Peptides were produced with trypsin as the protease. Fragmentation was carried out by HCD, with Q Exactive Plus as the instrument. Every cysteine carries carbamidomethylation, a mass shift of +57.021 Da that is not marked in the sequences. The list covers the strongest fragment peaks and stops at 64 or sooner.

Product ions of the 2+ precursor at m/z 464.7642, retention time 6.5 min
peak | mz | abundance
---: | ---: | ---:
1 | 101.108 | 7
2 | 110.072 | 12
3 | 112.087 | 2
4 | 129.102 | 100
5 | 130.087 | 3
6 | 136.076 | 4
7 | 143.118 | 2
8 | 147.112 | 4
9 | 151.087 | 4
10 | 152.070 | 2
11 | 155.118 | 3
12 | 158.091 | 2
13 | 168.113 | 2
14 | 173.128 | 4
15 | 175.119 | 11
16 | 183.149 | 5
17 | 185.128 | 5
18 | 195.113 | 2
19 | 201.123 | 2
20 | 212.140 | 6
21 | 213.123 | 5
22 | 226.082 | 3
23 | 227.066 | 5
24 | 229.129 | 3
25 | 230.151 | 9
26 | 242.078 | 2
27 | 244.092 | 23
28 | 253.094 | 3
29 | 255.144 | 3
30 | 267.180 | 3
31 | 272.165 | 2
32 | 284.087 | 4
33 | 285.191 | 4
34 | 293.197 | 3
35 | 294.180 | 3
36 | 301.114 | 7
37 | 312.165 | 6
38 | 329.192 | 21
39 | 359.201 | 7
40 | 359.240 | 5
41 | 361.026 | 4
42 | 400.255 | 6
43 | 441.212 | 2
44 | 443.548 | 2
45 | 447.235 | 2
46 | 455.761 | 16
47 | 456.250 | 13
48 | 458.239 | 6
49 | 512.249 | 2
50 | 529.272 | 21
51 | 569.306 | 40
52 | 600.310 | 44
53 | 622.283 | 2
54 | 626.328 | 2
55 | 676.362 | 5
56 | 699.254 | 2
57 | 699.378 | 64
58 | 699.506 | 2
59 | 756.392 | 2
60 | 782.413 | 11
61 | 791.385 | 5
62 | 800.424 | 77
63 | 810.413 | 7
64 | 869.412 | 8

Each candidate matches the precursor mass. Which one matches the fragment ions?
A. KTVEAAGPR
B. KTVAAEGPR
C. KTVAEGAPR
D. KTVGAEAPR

B, KTVAAEGPR.

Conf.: 0.99
Fragment assignments:
| m/z | ion |
|---|---|
| 101.108 | a1 |
| 112.087 | R-NH3 immonium |
| 158.091 | y1-NH3 |
| 173.128 | int TV-CO |
| 175.119 | y1 |
| 201.123 | int TV |
| 212.140 | b2-H2O |
| 213.123 | b2-NH3 |
| 230.151 | b2 |
| 255.144 | y2-NH3 |
| 312.165 | y3-NH3 |
| 329.192 | y3 |
| 400.255 | b4 |
| 441.212 | y4-NH3 |
| 455.761 | p-H2O(2+) |
| 456.250 | p-NH3(2+) |
| 458.239 | y4 |
| 512.249 | y5-NH3 |
| 529.272 | y5 |
| 600.310 | y6 |
| 699.378 | y7 |
| 782.413 | y8-H2O |
| 800.424 | y8 |